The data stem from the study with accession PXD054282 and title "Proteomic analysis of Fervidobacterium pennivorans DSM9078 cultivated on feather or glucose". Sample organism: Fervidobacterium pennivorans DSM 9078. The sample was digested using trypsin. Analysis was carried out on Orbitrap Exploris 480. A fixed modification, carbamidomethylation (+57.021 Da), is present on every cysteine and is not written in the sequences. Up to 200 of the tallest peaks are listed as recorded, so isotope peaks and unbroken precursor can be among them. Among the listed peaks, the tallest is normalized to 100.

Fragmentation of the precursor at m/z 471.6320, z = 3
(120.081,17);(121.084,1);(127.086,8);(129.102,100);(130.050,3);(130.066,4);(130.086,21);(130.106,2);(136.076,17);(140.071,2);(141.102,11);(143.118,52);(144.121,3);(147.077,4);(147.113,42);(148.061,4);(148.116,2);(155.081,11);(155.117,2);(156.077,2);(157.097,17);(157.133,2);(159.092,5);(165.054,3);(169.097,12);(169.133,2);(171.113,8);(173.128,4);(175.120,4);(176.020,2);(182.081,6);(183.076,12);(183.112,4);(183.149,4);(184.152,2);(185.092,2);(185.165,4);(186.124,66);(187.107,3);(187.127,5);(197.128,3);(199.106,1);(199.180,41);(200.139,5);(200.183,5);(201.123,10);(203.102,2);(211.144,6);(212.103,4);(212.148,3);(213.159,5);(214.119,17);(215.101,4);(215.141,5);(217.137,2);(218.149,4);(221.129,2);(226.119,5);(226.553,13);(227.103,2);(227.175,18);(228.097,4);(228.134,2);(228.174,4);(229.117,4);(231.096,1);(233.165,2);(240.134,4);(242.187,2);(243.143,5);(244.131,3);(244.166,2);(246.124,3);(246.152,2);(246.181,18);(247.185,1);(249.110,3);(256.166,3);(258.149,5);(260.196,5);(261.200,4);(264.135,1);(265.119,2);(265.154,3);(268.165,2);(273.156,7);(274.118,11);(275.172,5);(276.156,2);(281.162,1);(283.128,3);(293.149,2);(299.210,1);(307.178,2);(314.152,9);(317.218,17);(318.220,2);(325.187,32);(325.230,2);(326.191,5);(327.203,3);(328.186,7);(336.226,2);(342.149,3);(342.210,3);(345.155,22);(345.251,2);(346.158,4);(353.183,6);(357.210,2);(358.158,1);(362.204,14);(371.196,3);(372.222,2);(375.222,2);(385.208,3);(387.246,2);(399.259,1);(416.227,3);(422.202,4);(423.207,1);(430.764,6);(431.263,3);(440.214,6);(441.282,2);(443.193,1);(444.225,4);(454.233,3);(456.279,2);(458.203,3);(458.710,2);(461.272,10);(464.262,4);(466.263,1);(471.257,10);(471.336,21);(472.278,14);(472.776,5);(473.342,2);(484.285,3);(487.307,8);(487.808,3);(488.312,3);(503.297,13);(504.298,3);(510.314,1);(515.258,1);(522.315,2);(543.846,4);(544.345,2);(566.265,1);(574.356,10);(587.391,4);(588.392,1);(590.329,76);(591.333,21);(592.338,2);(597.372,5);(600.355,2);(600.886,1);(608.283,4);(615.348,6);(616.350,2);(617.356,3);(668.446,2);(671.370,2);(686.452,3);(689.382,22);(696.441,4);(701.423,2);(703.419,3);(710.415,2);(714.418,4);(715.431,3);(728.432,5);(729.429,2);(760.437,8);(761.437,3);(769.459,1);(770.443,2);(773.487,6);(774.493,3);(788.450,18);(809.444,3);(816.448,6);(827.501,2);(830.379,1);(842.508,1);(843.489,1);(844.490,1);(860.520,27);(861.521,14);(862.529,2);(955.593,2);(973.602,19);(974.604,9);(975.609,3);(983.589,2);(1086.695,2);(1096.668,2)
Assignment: NVIIISSVNKVVK (confidence 99%)
Modified residues: none
Error: -1.5 ppm
Matched intensity: 30%
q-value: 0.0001
Protein: Response regulator consisting of a CheY-like receiver domain and a Fis-type HTH domain protein (Ferpe_0854, H9UBS6)
Precursor neutral mass: 1411.874 Da
Peak labels: y1-H2O (129.102), y1-NH3 (130.086), y1 (147.113), y1 isotope (148.116), y3++ (173.128), a2 (186.124), a2 isotope (187.127), b2 (214.119), y2 (246.181), y2 isotope (247.185), a3 (299.210), b3 (327.203), y3 (345.251), y7++ (387.246), y8++ (430.764), y8++ isotope (431.263), int VNKV (441.282), y4 (473.342), y9++ (487.307), y9++ isotope (487.808), y9++ 2nd isotope (488.312), y10++ (543.846), y10++ isotope (544.345), y5 (587.391), y5 isotope (588.392), y6 (686.452), b7-NH3 (710.415), y7 (773.487), y7 isotope (774.493), y8-H2O (842.508), y8-NH3 (843.489), y8-NH3 isotope (844.490), y8 (860.520), y8 isotope (861.521), y8 2nd isotope (862.529), y9-H2O (955.593), y9 (973.602), y9 isotope (974.604), y9 2nd isotope (975.609), y10 (1086.695)